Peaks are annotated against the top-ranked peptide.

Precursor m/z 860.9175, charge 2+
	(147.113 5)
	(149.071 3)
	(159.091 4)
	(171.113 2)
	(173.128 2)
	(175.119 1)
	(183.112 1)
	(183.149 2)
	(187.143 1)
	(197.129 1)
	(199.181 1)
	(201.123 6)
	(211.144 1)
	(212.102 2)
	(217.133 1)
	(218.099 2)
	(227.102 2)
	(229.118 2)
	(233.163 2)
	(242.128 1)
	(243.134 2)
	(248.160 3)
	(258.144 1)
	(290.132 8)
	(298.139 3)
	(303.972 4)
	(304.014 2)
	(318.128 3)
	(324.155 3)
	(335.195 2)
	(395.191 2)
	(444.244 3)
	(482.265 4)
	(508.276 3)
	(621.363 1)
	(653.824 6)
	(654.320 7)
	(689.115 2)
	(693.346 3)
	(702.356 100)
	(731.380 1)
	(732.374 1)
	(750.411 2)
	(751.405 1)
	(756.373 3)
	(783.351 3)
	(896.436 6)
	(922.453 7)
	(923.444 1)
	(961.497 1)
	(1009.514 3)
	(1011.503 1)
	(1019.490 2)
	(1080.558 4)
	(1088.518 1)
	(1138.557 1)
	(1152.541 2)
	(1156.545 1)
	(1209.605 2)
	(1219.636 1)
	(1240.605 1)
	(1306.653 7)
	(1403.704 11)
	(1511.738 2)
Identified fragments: 147.113 = y1 +K | 248.160 = y2 +T | 335.195 = y3 +S | 482.265 = y4 +F | 783.351 = y7 +EGD | 896.436 = y8 +L | 1009.514 = y9 +I | 1080.558 = y10 +A | 1209.605 = y11 +E | 1306.653 = y12 +P | 653.824 = y12++ | 1403.704 = y13 +P | 702.356 = y13++ | 318.128 = b2 +WM | 693.346 = y13-H2O++ | 290.132 = a2 | 227.102 = PE internal | 243.134 = LE internal | 298.139 = PEA internal | 324.155 = PPE internal | 395.191 = PPEA internal | 508.276 = PPEAI internal | 621.363 = PPEAIL internal | 159.091 = Imm-W | 654.320 = y12++ M+1
Hits:
1. WMPPEAILEGDFSTK: 99%
Modified residues: none
Precursor mass error: +1.5 ppm
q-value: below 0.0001
Precursor neutral mass: 1719.820 Da

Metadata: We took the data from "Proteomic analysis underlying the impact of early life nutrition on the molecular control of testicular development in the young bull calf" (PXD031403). In terms of species, the sample is from Bos taurus. Experimental condition: material: testes parenchyma. enzyme=trypsin. The measurements used Q Exactive as the mass spectrometer and HCD for fragmentation.